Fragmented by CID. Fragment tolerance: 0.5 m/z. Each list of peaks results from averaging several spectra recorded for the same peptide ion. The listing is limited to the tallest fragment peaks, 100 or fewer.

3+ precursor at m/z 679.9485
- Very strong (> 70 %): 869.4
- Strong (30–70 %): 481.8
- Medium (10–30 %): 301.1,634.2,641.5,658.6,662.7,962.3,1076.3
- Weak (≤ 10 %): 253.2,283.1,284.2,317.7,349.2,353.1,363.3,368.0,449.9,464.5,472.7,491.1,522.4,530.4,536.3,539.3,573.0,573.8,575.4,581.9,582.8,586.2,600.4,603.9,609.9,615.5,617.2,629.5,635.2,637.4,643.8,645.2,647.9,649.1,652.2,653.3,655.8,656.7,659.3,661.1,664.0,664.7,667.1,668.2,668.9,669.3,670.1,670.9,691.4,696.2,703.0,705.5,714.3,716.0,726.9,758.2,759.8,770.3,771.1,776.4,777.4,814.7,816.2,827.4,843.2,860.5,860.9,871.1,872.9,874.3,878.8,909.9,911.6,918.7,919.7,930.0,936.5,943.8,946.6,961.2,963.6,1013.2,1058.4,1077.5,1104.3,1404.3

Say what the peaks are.
y15++ = 869.4, y11++ = 662.7, b12-H2O++ or b12-NH3++ = 658.6, b10 = 1076.3, y5 = 634.2, b3 = 301.1, y8 = 962.3, b12++ = 667.1, y13++ = 770.3, y5 13C = 635.2, b16++ = 872.9, y6++ = 353.1, y12++ = 726.9, y9++ = 539.3, b7 = 714.3, b6 = 586.2, y5++ = 317.7, y10++ = 582.8, b7-H2O = 696.2, b10-H2O = 1058.4

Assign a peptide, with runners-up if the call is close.
NSVPTSQC(cam)SDPC(cam)APNEM(ox)K
Match probability: 99%

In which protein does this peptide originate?
Metabotropic glutamate receptor 3 (Grm3, P31422), residues 502 to 519.

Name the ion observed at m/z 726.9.
The peak at m/z 726.9 belongs to y12++, i.e. the last 12 residues (QCSDPCAPNEMK), charge 2+.

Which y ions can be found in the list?
y5, y6, y8, y9, y10, y11, y12, y13 and y15.